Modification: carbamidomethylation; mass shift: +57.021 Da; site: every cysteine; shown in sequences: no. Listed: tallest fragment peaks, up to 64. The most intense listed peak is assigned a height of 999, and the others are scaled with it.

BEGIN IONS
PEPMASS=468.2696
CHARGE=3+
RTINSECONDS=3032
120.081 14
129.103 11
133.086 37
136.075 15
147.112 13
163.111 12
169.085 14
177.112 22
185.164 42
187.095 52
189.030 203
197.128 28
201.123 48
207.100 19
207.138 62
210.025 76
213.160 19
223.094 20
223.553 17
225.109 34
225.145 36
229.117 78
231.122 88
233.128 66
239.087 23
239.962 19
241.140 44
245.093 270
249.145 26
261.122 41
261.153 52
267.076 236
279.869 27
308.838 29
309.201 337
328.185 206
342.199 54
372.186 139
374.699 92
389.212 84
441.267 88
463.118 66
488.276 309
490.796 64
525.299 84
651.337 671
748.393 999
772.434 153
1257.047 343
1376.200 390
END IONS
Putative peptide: VIDLLTPYVQGGK
Probability: 99%
Alternatives: -
Elemental formula: C65H107N15O19
Calculated monoisotopic mass: 1401.7868 Da
Mass error: +0.1 ppm
Explained intensity: 52%
Bonds covered: 9 of 12
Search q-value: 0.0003
From protein: ATP synthase subunit beta (atpD, A0AAI8ZHM1)
Location: 153-165
Taxon: Clavibacter nebraskensis
Observed mass: 1401.787 Da
Peak assignments: 147.11 [y1]; 261.15 [y3]; 389.21 [y4]; 488.28 [y5]; 651.34 [y6]; 748.39 [y7]; 374.70 [y7++]; 213.16 [b2]; 328.19 [b3]; 441.27 [b4]; 129.10 [y1-H2O]; 372.19 [y4-NH3]; 185.16 [a2]; 201.12 [internal-ID-CO]; 229.12 [internal-ID]; 233.13 [internal-PY-CO]; 261.12 [internal-PY]; 342.20 [internal-IDL]; 136.08 [Y immonium]

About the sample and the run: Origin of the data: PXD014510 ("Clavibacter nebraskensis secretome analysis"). Sample species: Clavibacter nebraskensis NCPPB 2581. Secretomes of a highly aggressive and a weakly aggressive Clavibacter nebraskensis strain were compared after growth in host (corn) and non-host (tomato) xylem sap. The design crosses two strains with two xylem sap media, with biological replicates, analysed by bottom-up proteomics. Sample conditions: material: bacterial secretome; strain: DOAB232 (weakly aggressive); medium: tomato xylem sap (non-host). Digestion: trypsin. The mass spectrometer used for acquisition was Q Exactive.